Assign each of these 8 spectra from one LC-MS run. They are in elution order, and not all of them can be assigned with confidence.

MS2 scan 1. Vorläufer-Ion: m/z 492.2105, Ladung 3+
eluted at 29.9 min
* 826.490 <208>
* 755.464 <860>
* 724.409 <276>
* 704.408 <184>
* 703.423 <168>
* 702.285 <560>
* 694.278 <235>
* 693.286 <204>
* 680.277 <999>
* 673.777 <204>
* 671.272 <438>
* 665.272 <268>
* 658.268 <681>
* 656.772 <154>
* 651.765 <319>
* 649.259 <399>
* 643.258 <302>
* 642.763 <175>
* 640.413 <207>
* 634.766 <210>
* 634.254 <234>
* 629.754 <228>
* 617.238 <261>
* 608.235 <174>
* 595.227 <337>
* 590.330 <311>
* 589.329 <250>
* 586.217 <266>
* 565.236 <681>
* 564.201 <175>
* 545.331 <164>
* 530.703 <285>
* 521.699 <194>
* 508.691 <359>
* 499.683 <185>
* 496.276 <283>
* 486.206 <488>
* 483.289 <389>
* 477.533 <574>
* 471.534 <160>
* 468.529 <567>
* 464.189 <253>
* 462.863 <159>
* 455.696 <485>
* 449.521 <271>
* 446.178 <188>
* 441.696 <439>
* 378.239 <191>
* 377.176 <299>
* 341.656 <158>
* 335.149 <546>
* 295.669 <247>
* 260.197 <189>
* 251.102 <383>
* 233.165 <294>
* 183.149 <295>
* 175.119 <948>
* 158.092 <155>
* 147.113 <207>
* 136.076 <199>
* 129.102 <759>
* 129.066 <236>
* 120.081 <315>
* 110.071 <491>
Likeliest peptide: AGLESTLAETEC(cam)R with a calcium ion in place of two protons (+37.947 Da); the site is not settled
Probability correct: 0.90
Peak annotations:
* 826.490 <208> [?]
* 755.464 <860> [?]
* 724.409 <276> [?]
* 704.408 <184> [?]
* 703.423 <168> [?]
* 702.285 <560> [y12^2]
* 694.278 <235> [y5]
* 693.286 <204> [y12-18^2]
* 680.277 <999> [?]
* 673.777 <204> [y11^2]
* 671.272 <438> [?]
* 665.272 <268> [y11-17^2]
* 658.268 <681> [?]
* 656.772 <154> [?]
* 651.765 <319> [?]
* 649.259 <399> [?]
* 643.258 <302> [?]
* 642.763 <175> [?]
* 640.413 <207> [?]
* 634.766 <210> [?]
* 634.254 <234> [?]
* 629.754 <228> [?]
* 617.238 <261> [y10^2]
* 608.235 <174> [y10-18^2]
* 595.227 <337> [?]
* 590.330 <311> [?]
* 589.329 <250> [?]
* 586.217 <266> [?]
* 565.236 <681> [y4]
* 564.201 <175> [?]
* 545.331 <164> [?]
* 530.703 <285> [?]
* 521.699 <194> [?]
* 508.691 <359> [?]
* 499.683 <185> [?]
* 496.276 <283> [?]
* 486.206 <488> [parent-18^3]
* 483.289 <389> [?]
* 477.533 <574> [?]
* 471.534 <160> [?]
* 468.529 <567> [y12^3]
* 464.189 <253> [y3]
* 462.863 <159> [?]
* 455.696 <485> [?]
* 449.521 <271> [y11^3]
* 446.178 <188> [y3-18]
* 441.696 <439> [?]
* 378.239 <191> [?]
* 377.176 <299> [?]
* 341.656 <158> [?]
* 335.149 <546> [y2]
* 295.669 <247> [?]
* 260.197 <189> [?]
* 251.102 <383> [?]
* 233.165 <294> [?]
* 183.149 <295> [?]
* 175.119 <948> [y1]
* 158.092 <155> [y1-17]
* 147.113 <207> [?]
* 136.076 <199> [?]
* 129.102 <759> [?]
* 129.066 <236> [b2]
* 120.081 <315> [?]
* 110.071 <491> [?]

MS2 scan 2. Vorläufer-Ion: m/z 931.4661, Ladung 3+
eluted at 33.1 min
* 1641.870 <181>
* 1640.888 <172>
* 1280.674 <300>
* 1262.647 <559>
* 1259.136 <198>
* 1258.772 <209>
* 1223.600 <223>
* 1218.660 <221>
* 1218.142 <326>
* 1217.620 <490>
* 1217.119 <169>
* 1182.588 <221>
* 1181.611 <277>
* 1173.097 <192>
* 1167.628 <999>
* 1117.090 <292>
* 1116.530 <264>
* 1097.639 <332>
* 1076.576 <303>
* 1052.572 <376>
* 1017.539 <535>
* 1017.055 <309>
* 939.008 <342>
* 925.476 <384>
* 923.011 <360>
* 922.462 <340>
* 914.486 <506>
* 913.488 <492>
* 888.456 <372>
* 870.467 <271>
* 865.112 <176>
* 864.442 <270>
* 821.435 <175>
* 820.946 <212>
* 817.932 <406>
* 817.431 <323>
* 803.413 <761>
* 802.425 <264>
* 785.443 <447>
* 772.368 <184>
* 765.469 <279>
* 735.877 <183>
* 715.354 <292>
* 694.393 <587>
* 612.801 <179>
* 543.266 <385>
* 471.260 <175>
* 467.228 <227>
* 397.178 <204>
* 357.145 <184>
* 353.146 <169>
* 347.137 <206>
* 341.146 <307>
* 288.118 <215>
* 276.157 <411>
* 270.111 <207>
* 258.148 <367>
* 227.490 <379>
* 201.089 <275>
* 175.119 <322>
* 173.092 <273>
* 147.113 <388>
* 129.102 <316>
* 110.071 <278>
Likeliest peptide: EASAAEEAGVHVAVVVRPGNAGLTDDEK as its M+1 isotope
Probability correct: 0.99
Peak annotations:
* 1641.870 <181> [?]
* 1640.888 <172> [y16]
* 1280.674 <300> [?]
* 1262.647 <559> [?]
* 1259.136 <198> [?]
* 1258.772 <209> [?]
* 1223.600 <223> [?]
* 1218.660 <221> [?]
* 1218.142 <326> [?]
* 1217.620 <490> [y24^2 13C]
* 1217.119 <169> [y24^2]
* 1182.588 <221> [?]
* 1181.611 <277> [y23^2]
* 1173.097 <192> [y23-17^2]
* 1167.628 <999> [?]
* 1117.090 <292> [y22^2]
* 1116.530 <264> [y11]
* 1097.639 <332> [?]
* 1076.576 <303> [?]
* 1052.572 <376> [y21^2]
* 1017.539 <535> [?]
* 1017.055 <309> [y20^2]
* 939.008 <342> [y18^2]
* 925.476 <384> [parent-17^3]
* 923.011 <360> [?]
* 922.462 <340> [?]
* 914.486 <506> [?]
* 913.488 <492> [?]
* 888.456 <372> [?]
* 870.467 <271> [y17^2]
* 865.112 <176> [?]
* 864.442 <270> [y26^3]
* 821.435 <175> [?]
* 820.946 <212> [y16^2]
* 817.932 <406> [?]
* 817.431 <323> [?]
* 803.413 <761> [?]
* 802.425 <264> [?]
* 785.443 <447> [?]
* 772.368 <184> [?]
* 765.469 <279> [?]
* 735.877 <183> [y14^2]
* 715.354 <292> [?]
* 694.393 <587> [?]
* 612.801 <179> [?]
* 543.266 <385> [?]
* 471.260 <175> [?]
* 467.228 <227> [?]
* 397.178 <204> [?]
* 357.145 <184> [?]
* 353.146 <169> [?]
* 347.137 <206> [?]
* 341.146 <307> [b4-18]
* 288.118 <215> [b3]
* 276.157 <411> [y2]
* 270.111 <207> [b3-18]
* 258.148 <367> [y2-18]
* 227.490 <379> [?]
* 201.089 <275> [b2]
* 175.119 <322> [?]
* 173.092 <273> [a2]
* 147.113 <388> [y1]
* 129.102 <316> [y1-18]
* 110.071 <278> [H immonium]

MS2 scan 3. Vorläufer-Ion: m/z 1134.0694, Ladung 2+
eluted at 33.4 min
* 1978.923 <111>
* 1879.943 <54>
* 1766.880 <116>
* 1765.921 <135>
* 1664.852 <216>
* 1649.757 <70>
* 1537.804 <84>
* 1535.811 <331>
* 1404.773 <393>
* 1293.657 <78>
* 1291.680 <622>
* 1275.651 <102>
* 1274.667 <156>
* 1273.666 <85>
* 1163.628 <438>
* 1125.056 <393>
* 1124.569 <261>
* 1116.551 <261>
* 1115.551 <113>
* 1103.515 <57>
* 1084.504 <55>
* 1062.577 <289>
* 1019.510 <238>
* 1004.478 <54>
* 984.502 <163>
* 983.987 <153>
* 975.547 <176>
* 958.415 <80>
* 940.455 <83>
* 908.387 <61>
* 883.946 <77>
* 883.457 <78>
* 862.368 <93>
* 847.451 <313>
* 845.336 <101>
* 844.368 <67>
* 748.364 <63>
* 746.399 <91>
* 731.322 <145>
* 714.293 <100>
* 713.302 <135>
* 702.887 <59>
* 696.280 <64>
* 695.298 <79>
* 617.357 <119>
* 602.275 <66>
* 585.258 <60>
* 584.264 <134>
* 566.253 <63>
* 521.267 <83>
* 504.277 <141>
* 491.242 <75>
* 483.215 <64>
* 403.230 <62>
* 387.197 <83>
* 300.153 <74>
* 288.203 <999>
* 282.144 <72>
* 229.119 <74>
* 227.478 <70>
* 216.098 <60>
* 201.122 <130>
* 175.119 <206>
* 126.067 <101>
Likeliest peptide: EVASNTEMIQTSKTEITDLR as its M+1 isotope
Probability correct: 0.99
Peak annotations:
* 1978.923 <111> [b18]
* 1879.943 <54> [y16]
* 1766.880 <116> [?]
* 1765.921 <135> [y15]
* 1664.852 <216> [y14]
* 1649.757 <70> [b15]
* 1537.804 <84> [?]
* 1535.811 <331> [y13]
* 1404.773 <393> [y12]
* 1293.657 <78> [?]
* 1291.680 <622> [y11]
* 1275.651 <102> [?]
* 1274.667 <156> [y11-17]
* 1273.666 <85> [y11-18]
* 1163.628 <438> [y10]
* 1125.056 <393> [parent-17^2]
* 1124.569 <261> [parent-18^2]
* 1116.551 <261> [?]
* 1115.551 <113> [?]
* 1103.515 <57> [b10]
* 1084.504 <55> [?]
* 1062.577 <289> [y9]
* 1019.510 <238> [y18^2]
* 1004.478 <54> [?]
* 984.502 <163> [?]
* 983.987 <153> [y17^2]
* 975.547 <176> [y8]
* 958.415 <80> [b9-17]
* 940.455 <83> [?]
* 908.387 <61> [?]
* 883.946 <77> [?]
* 883.457 <78> [y15^2]
* 862.368 <93> [b8]
* 847.451 <313> [y7]
* 845.336 <101> [b8-17]
* 844.368 <67> [?]
* 748.364 <63> [?]
* 746.399 <91> [y6]
* 731.322 <145> [b7]
* 714.293 <100> [b7-17]
* 713.302 <135> [b7-18]
* 702.887 <59> [y12^2]
* 696.280 <64> [?]
* 695.298 <79> [?]
* 617.357 <119> [y5]
* 602.275 <66> [b6]
* 585.258 <60> [b6-17]
* 584.264 <134> [b6-18]
* 566.253 <63> [?]
* 521.267 <83> [?]
* 504.277 <141> [y4]
* 491.242 <75> [?]
* 483.215 <64> [b5-18]
* 403.230 <62> [y3]
* 387.197 <83> [?]
* 300.153 <74> [b3]
* 288.203 <999> [y2]
* 282.144 <72> [b3-18]
* 229.119 <74> [b2]
* 227.478 <70> [?]
* 216.098 <60> [internal-NT]
* 201.122 <130> [a2]
* 175.119 <206> [y1]
* 126.067 <101> [?]

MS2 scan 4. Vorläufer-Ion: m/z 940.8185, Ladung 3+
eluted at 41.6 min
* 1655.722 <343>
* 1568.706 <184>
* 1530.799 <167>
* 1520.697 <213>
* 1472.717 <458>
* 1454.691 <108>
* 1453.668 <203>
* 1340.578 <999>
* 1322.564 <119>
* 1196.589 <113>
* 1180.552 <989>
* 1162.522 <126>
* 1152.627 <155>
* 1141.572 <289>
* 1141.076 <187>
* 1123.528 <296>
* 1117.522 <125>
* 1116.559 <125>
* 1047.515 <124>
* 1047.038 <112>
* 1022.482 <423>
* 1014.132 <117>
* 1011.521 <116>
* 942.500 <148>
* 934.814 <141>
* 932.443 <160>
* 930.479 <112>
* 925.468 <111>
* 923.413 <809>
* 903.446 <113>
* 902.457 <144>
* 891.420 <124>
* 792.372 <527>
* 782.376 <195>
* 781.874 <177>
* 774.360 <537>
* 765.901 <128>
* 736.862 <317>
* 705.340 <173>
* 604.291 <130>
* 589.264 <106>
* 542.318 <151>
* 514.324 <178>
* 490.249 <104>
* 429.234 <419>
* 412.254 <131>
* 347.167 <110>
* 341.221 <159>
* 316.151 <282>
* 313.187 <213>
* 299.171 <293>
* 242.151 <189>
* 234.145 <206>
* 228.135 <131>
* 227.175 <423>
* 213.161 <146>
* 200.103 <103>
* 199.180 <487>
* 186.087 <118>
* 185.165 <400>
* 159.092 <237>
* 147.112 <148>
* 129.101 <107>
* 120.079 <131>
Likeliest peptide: QGLLQGMAYTVQGPPGRP(ox)GPQGPP(ox)GISK
Probability correct: 0.10
Not ruled out: QGLLQGMAYTVQGPP(ox)GRP(ox)GPQGPPGISK [0.10]; QGLLQGMAYTVQGPP(ox)GRPGPQGPP(ox)GISK [0.10]
Same sequence; the site is what is uncertain.
Peak annotations for the leading candidate:
* 1655.722 <343> [?]
* 1568.706 <184> [?]
* 1530.799 <167> [y16]
* 1520.697 <213> [?]
* 1472.717 <458> [?]
* 1454.691 <108> [?]
* 1453.668 <203> [?]
* 1340.578 <999> [?]
* 1322.564 <119> [?]
* 1196.589 <113> [y24-17^2]
* 1180.552 <989> [?]
* 1162.522 <126> [?]
* 1152.627 <155> [?]
* 1141.572 <289> [y23^2 13C]
* 1141.076 <187> [y23^2]
* 1123.528 <296> [?]
* 1117.522 <125> [?]
* 1116.559 <125> [?]
* 1047.515 <124> [?]
* 1047.038 <112> [y21^2]
* 1022.482 <423> [?]
* 1014.132 <117> [?]
* 1011.521 <116> [b20^2]
* 942.500 <148> [?]
* 934.814 <141> [parent-18^3]
* 932.443 <160> [?]
* 930.479 <112> [?]
* 925.468 <111> [b18-18^2]
* 923.413 <809> [?]
* 903.446 <113> [?]
* 902.457 <144> [?]
* 891.420 <124> [?]
* 792.372 <527> [?]
* 782.376 <195> [b8-17]
* 781.874 <177> [?]
* 774.360 <537> [?]
* 765.901 <128> [y16^2]
* 736.862 <317> [?]
* 705.340 <173> [?]
* 604.291 <130> [?]
* 589.264 <106> [?]
* 542.318 <151> [?]
* 514.324 <178> [?]
* 490.249 <104> [?]
* 429.234 <419> [?]
* 412.254 <131> [b4]
* 347.167 <110> [?]
* 341.221 <159> [?]
* 316.151 <282> [?]
* 313.187 <213> [?]
* 299.171 <293> [b3]
* 242.151 <189> [?]
* 234.145 <206> [y2]
* 228.135 <131> [?]
* 227.175 <423> [?]
* 213.161 <146> [?]
* 200.103 <103> [?]
* 199.180 <487> [?]
* 186.087 <118> [b2]
* 185.165 <400> [?]
* 159.092 <237> [?]
* 147.112 <148> [y1]
* 129.101 <107> [y1-18]
* 120.079 <131> [?]

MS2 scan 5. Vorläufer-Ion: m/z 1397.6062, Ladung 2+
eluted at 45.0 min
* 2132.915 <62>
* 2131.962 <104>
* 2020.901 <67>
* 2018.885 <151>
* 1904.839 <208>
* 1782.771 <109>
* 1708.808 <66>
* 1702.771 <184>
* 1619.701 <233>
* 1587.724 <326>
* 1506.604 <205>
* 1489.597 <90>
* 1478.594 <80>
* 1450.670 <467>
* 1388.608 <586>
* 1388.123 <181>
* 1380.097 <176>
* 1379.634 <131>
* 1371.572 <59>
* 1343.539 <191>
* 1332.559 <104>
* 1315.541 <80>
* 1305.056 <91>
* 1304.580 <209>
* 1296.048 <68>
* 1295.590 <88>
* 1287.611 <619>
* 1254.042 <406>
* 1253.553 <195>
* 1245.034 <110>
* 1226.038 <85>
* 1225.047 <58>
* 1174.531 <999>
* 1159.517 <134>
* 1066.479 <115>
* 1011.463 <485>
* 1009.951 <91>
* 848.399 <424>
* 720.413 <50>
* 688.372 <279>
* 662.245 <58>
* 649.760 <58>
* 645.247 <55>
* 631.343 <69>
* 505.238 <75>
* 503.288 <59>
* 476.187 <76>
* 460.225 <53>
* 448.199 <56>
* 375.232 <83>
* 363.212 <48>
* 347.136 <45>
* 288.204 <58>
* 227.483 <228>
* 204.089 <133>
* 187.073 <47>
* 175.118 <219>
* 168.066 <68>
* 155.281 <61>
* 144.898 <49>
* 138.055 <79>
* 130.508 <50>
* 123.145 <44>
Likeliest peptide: WTGMGELNSDDHYIYYC(cam)GQQSLR as its M+1 isotope
Probability correct: 0.99
Peak annotations:
* 2132.915 <62> [?]
* 2131.962 <104> [y17]
* 2020.901 <67> [?]
* 2018.885 <151> [y16]
* 1904.839 <208> [y15]
* 1782.771 <109> [b15]
* 1708.808 <66> [?]
* 1702.771 <184> [y13]
* 1619.701 <233> [b14]
* 1587.724 <326> [y12]
* 1506.604 <205> [b13]
* 1489.597 <90> [b13-17]
* 1478.594 <80> [?]
* 1450.670 <467> [y11]
* 1388.608 <586> [parent-17^2]
* 1388.123 <181> [parent-18^2]
* 1380.097 <176> [?]
* 1379.634 <131> [?]
* 1371.572 <59> [?]
* 1343.539 <191> [b12]
* 1332.559 <104> [?]
* 1315.541 <80> [a12]
* 1305.056 <91> [?]
* 1304.580 <209> [?]
* 1296.048 <68> [?]
* 1295.590 <88> [?]
* 1287.611 <619> [y10]
* 1254.042 <406> [?]
* 1253.553 <195> [y21^2]
* 1245.034 <110> [y21-17^2]
* 1226.038 <85> [?]
* 1225.047 <58> [y20^2]
* 1174.531 <999> [y9]
* 1159.517 <134> [y19^2]
* 1066.479 <115> [y17^2]
* 1011.463 <485> [y8]
* 1009.951 <91> [y16^2]
* 848.399 <424> [y7]
* 720.413 <50> [?]
* 688.372 <279> [y6]
* 662.245 <58> [?]
* 649.760 <58> [?]
* 645.247 <55> [?]
* 631.343 <69> [y5]
* 505.238 <75> [?]
* 503.288 <59> [y4]
* 476.187 <76> [?]
* 460.225 <53> [?]
* 448.199 <56> [?]
* 375.232 <83> [y3]
* 363.212 <48> [?]
* 347.136 <45> [?]
* 288.204 <58> [y2]
* 227.483 <228> [?]
* 204.089 <133> [?]
* 187.073 <47> [internal-GE]
* 175.118 <219> [y1]
* 168.066 <68> [?]
* 155.281 <61> [?]
* 144.898 <49> [?]
* 138.055 <79> [?]
* 130.508 <50> [?]
* 123.145 <44> [?]

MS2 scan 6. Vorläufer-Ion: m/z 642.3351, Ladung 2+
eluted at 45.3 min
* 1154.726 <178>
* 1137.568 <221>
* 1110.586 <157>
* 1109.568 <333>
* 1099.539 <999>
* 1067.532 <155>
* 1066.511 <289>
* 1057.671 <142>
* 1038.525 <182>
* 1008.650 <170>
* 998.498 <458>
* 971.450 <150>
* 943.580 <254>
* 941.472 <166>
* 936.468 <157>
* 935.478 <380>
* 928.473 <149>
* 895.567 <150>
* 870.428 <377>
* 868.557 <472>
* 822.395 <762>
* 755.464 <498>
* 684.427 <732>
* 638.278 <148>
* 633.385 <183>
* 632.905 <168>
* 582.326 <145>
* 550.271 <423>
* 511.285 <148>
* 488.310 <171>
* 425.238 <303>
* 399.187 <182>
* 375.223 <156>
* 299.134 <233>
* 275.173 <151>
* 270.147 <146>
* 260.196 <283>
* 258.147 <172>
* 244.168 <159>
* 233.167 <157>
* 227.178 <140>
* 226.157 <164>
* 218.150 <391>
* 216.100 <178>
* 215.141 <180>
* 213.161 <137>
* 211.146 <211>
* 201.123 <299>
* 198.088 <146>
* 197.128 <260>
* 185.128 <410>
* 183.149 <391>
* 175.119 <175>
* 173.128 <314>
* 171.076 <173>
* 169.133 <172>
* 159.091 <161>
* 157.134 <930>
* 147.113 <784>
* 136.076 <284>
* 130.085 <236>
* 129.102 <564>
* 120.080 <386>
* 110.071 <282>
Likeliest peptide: AITGASLADIMAK plus a sodium ion in place of a proton (+21.982 Da), site not determined
Probability correct: 0.90
Peak annotations:
* 1154.726 <178> [?]
* 1137.568 <221> [b12]
* 1110.586 <157> [?]
* 1109.568 <333> [a12]
* 1099.539 <999> [y11]
* 1067.532 <155> [?]
* 1066.511 <289> [b11]
* 1057.671 <142> [?]
* 1038.525 <182> [a11]
* 1008.650 <170> [?]
* 998.498 <458> [y10]
* 971.450 <150> [?]
* 943.580 <254> [?]
* 941.472 <166> [y9]
* 936.468 <157> [?]
* 935.478 <380> [b10]
* 928.473 <149> [?]
* 895.567 <150> [?]
* 870.428 <377> [y8]
* 868.557 <472> [?]
* 822.395 <762> [b9]
* 755.464 <498> [?]
* 684.427 <732> [?]
* 638.278 <148> [?]
* 633.385 <183> [?]
* 632.905 <168> [?]
* 582.326 <145> [?]
* 550.271 <423> [y11^2]
* 511.285 <148> [?]
* 488.310 <171> [?]
* 425.238 <303> [?]
* 399.187 <182> [?]
* 375.223 <156> [?]
* 299.134 <233> [?]
* 275.173 <151> [?]
* 270.147 <146> [?]
* 260.196 <283> [?]
* 258.147 <172> [?]
* 244.168 <159> [?]
* 233.167 <157> [?]
* 227.178 <140> [?]
* 226.157 <164> [?]
* 218.150 <391> [y2]
* 216.100 <178> [internal-GAS]
* 215.141 <180> [?]
* 213.161 <137> [?]
* 211.146 <211> [?]
* 201.123 <299> [y2-17]
* 198.088 <146> [internal-GAS-18]
* 197.128 <260> [?]
* 185.128 <410> [b2]
* 183.149 <391> [?]
* 175.119 <175> [?]
* 173.128 <314> [?]
* 171.076 <173> [?]
* 169.133 <172> [?]
* 159.091 <161> [?]
* 157.134 <930> [a2]
* 147.113 <784> [y1]
* 136.076 <284> [?]
* 130.085 <236> [y1-17]
* 129.102 <564> [y1-18]
* 120.080 <386> [?]
* 110.071 <282> [?]

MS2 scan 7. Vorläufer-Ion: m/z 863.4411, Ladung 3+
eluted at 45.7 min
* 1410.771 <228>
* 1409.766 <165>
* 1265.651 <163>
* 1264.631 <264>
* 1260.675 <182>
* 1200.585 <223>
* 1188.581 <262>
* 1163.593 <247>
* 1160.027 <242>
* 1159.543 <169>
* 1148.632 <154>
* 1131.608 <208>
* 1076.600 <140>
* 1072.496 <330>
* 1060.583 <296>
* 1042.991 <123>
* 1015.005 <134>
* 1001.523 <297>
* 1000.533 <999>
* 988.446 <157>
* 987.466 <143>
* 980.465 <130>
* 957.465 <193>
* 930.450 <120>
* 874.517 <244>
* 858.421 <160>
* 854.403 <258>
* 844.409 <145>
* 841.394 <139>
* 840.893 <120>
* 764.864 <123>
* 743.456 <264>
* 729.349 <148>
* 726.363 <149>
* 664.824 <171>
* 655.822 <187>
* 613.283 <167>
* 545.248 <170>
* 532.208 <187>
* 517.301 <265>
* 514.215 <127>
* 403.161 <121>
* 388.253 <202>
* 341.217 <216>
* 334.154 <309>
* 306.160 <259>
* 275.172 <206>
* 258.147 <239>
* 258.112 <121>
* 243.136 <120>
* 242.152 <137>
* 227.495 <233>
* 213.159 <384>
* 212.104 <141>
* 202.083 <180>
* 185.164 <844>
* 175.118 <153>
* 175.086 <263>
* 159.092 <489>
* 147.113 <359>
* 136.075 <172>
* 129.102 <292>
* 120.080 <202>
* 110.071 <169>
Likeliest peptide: VIETNREN(deam)DKQEAWMLIELQK
Probability correct: 0.60
Not ruled out: VIETN(deam)RENDKQEAWMLIELQK [0.35]
Same sequence; the site is what is uncertain.
Peak annotations for the leading candidate:
* 1410.771 <228> [?]
* 1409.766 <165> [?]
* 1265.651 <163> [?]
* 1264.631 <264> [?]
* 1260.675 <182> [y10]
* 1200.585 <223> [b10]
* 1188.581 <262> [y19^2]
* 1163.593 <247> [?]
* 1160.027 <242> [?]
* 1159.543 <169> [?]
* 1148.632 <154> [?]
* 1131.608 <208> [y9]
* 1076.600 <140> [?]
* 1072.496 <330> [b9]
* 1060.583 <296> [y8]
* 1042.991 <123> [?]
* 1015.005 <134> [?]
* 1001.523 <297> [?]
* 1000.533 <999> [?]
* 988.446 <157> [?]
* 987.466 <143> [?]
* 980.465 <130> [?]
* 957.465 <193> [b8]
* 930.450 <120> [?]
* 874.517 <244> [y7]
* 858.421 <160> [?]
* 854.403 <258> [?]
* 844.409 <145> [?]
* 841.394 <139> [?]
* 840.893 <120> [?]
* 764.864 <123> [b13^2]
* 743.456 <264> [y6]
* 729.349 <148> [b12^2]
* 726.363 <149> [?]
* 664.824 <171> [b11^2]
* 655.822 <187> [b11-18^2]
* 613.283 <167> [?]
* 545.248 <170> [?]
* 532.208 <187> [?]
* 517.301 <265> [y4]
* 514.215 <127> [?]
* 403.161 <121> [?]
* 388.253 <202> [y3]
* 341.217 <216> [?]
* 334.154 <309> [?]
* 306.160 <259> [?]
* 275.172 <206> [y2]
* 258.147 <239> [y2-17]
* 258.112 <121> [?]
* 243.136 <120> [internal-IE]
* 242.152 <137> [internal-LQ]
* 227.495 <233> [?]
* 213.159 <384> [b2]
* 212.104 <141> [?]
* 202.083 <180> [?]
* 185.164 <844> [a2]
* 175.118 <153> [?]
* 175.086 <263> [?]
* 159.092 <489> [W immonium]
* 147.113 <359> [y1]
* 136.075 <172> [?]
* 129.102 <292> [y1-18]
* 120.080 <202> [?]
* 110.071 <169> [?]

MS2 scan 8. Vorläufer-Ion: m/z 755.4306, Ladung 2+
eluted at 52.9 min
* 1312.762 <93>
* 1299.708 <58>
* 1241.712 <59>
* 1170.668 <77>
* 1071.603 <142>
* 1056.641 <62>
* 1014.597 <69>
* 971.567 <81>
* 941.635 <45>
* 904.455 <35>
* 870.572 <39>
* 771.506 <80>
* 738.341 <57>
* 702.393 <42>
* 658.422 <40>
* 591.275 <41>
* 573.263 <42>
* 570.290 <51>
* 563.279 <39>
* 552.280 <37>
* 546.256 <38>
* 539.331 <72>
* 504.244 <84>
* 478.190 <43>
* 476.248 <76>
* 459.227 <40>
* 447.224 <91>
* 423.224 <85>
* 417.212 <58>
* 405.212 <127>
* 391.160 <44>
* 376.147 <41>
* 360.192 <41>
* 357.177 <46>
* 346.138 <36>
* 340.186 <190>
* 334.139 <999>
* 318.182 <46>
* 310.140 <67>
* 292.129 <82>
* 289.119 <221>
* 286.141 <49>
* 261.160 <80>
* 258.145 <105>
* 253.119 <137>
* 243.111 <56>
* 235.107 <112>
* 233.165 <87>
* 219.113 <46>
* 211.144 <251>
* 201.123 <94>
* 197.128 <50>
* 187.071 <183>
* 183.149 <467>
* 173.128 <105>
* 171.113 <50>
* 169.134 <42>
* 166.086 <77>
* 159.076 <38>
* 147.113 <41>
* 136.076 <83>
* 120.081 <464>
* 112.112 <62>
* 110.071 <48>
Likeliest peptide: (+26)-ALEVGGDLQLELVK
Probability correct: 0.35
Peak annotations:
* 1312.762 <93> [?]
* 1299.708 <58> [y12]
* 1241.712 <59> [?]
* 1170.668 <77> [y11]
* 1071.603 <142> [y10]
* 1056.641 <62> [?]
* 1014.597 <69> [?]
* 971.567 <81> [?]
* 941.635 <45> [?]
* 904.455 <35> [?]
* 870.572 <39> [?]
* 771.506 <80> [?]
* 738.341 <57> [?]
* 702.393 <42> [?]
* 658.422 <40> [?]
* 591.275 <41> [?]
* 573.263 <42> [?]
* 570.290 <51> [?]
* 563.279 <39> [?]
* 552.280 <37> [?]
* 546.256 <38> [?]
* 539.331 <72> [?]
* 504.244 <84> [?]
* 478.190 <43> [?]
* 476.248 <76> [?]
* 459.227 <40> [?]
* 447.224 <91> [?]
* 423.224 <85> [?]
* 417.212 <58> [?]
* 405.212 <127> [?]
* 391.160 <44> [?]
* 376.147 <41> [?]
* 360.192 <41> [?]
* 357.177 <46> [internal-DLQ]
* 346.138 <36> [?]
* 340.186 <190> [b3]
* 334.139 <999> [?]
* 318.182 <46> [?]
* 310.140 <67> [?]
* 292.129 <82> [?]
* 289.119 <221> [?]
* 286.141 <49> [internal-EVG]
* 261.160 <80> [?]
* 258.145 <105> [?]
* 253.119 <137> [?]
* 243.111 <56> [?]
* 235.107 <112> [?]
* 233.165 <87> [?]
* 219.113 <46> [?]
* 211.144 <251> [b2]
* 201.123 <94> [?]
* 197.128 <50> [?]
* 187.071 <183> [?]
* 183.149 <467> [a2]
* 173.128 <105> [?]
* 171.113 <50> [?]
* 169.134 <42> [?]
* 166.086 <77> [?]
* 159.076 <38> [?]
* 147.113 <41> [y1]
* 136.076 <83> [?]
* 120.081 <464> [?]
* 112.112 <62> [?]
* 110.071 <48> [?]

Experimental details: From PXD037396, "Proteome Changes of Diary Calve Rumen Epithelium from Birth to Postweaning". Sample species: Bos taurus. The sample: strain: Holstein; material: rumen epithelium. Enzyme used for proteolysis: trypsin. Acquisition: HCD on Q Exactive HF.